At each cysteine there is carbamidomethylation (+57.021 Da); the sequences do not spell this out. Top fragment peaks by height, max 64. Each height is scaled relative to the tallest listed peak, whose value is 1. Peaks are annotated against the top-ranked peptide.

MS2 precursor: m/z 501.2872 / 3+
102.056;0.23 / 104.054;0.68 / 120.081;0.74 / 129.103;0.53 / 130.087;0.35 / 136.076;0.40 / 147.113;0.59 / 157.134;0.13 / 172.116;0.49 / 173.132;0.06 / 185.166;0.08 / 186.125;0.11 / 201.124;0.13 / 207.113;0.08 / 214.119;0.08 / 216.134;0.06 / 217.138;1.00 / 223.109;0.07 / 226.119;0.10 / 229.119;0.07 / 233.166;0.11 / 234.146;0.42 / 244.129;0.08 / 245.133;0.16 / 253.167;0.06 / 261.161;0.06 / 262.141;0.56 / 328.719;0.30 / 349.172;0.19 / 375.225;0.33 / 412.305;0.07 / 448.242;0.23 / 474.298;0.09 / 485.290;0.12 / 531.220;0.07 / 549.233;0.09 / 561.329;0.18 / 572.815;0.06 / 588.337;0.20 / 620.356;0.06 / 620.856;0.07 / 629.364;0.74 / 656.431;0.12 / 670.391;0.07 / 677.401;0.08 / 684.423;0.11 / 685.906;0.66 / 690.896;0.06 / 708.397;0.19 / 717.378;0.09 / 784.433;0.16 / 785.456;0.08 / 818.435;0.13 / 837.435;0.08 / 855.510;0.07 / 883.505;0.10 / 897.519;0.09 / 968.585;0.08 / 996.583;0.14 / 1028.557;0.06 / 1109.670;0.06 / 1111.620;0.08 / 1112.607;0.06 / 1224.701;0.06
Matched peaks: 147.113 (y1) | 262.141 (y2) | 375.225 (y3) | 474.298 (y4) | 588.337 (y5) | 717.378 (y6) | 818.435 (y7) | 572.815 (y10 2+) | 629.364 (y11 2+) | 685.906 (y12 2+) | 245.133 (b2) | 684.423 (b6) | 1028.557 (b9) | 620.856 (b11 2+) | 129.103 (y1-H2O) | 130.087 (y1-NH3) | 244.129 (y2-H2O) | 620.356 (y11-H2O 2+) | 677.401 (y12-NH3 2+) | 217.138 (a2) | 656.431 (a6) | 186.125 (int. NV-CO) | 201.124 (int. LD-CO) | 214.119 (int. NV) | 229.119 (int. LD) | 102.056 (Imm-E) | 104.054 (Imm-M)
Sequences that fit: {"MLLRGITENVLDK": "99%"}
Monoisotopic mass: 1500.8334 Da | Error: +4.2 ppm | Share of listed intensity explained: 57% | Bonds covered: 10 of 12 | Measured neutral mass: 1500.840 Da

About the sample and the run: Organism: Homo sapiens. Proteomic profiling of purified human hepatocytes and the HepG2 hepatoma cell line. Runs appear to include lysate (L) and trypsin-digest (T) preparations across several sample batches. The digest was prepared with trypsin. MS/MS fragmentation: HCD.